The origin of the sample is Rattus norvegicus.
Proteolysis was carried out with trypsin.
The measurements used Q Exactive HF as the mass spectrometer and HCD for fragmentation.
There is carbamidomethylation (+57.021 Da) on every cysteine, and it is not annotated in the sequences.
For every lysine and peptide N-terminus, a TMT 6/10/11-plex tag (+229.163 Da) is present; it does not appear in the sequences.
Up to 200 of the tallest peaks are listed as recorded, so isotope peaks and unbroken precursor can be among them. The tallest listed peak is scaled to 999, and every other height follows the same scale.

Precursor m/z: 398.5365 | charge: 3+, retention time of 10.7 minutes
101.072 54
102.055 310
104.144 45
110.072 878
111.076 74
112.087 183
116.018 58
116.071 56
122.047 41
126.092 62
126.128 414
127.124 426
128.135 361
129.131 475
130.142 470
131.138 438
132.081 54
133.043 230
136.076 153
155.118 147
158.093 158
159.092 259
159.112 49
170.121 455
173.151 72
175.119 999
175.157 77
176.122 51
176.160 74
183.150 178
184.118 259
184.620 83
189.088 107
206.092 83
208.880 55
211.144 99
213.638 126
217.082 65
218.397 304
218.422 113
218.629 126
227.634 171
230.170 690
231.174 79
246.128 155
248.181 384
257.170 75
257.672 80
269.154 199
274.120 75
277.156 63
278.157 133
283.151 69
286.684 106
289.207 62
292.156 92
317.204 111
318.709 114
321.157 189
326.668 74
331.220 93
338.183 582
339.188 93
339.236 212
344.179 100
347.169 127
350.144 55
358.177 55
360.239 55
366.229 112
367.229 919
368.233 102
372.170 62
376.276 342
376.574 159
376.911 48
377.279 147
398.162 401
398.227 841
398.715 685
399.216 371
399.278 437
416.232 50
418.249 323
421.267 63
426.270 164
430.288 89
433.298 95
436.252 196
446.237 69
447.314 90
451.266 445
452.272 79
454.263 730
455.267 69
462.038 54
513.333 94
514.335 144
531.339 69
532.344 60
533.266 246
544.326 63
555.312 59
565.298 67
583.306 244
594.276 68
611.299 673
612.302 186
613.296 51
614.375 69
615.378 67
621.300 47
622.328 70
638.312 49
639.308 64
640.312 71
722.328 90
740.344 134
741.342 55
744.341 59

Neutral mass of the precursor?
That works out to 1192.588 Da: (m/z − 1.00728) × 3.

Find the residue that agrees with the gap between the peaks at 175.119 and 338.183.
The difference is 163.064, which corresponds to tyrosine (Y), residue mass 163.063.

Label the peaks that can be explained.
- 175.119: y1
- 338.183: y2
- 451.266: y3
- 611.299: y4
- 740.344: y5
- 367.229: b1
- 184.118: b1++
- 454.263: b2
- 227.634: b2++
- 583.306: b3
- 292.156: b3++
- 372.170: b4++
- 158.093: y1-NH3
- 321.157: y2-NH3
- 594.276: y4-NH3
- 722.328: y5-H2O
- 436.252: b2-H2O
- 218.629: b2-H2O++
- 565.298: b3-H2O
- 283.151: b3-H2O++
- 339.236: a1
- 426.270: a2
- 555.312: a3
- 189.088: int. SE-CO
- 217.082: int. SE
- 246.128: int. CI-CO
- 274.120: int. CI
- 277.156: int. IY
- 102.055: immonium E
- 110.072: immonium H
- 112.087: immonium R-NH3
- 133.043: immonium C(cam)
- 136.076: immonium Y
- 230.170: cleaved tag
- 126.128: tag reporter
- 127.124: tag reporter
- 128.135: tag reporter
- 129.131: tag reporter
- 130.142: tag reporter
- 131.138: tag reporter
- 111.076: immonium H M+1
- 176.122: y1 M+1
- 184.620: b1++ M+1
- 231.174: cleaved tag M+1
- 339.188: y2 M+1
- 368.233: b1 M+1
- 452.272: y3 M+1
- 455.267: b2 M+1
- 612.302: y4 M+1
- 741.342: y5 M+1

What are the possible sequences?
HSECIYR
Confidence: almost certain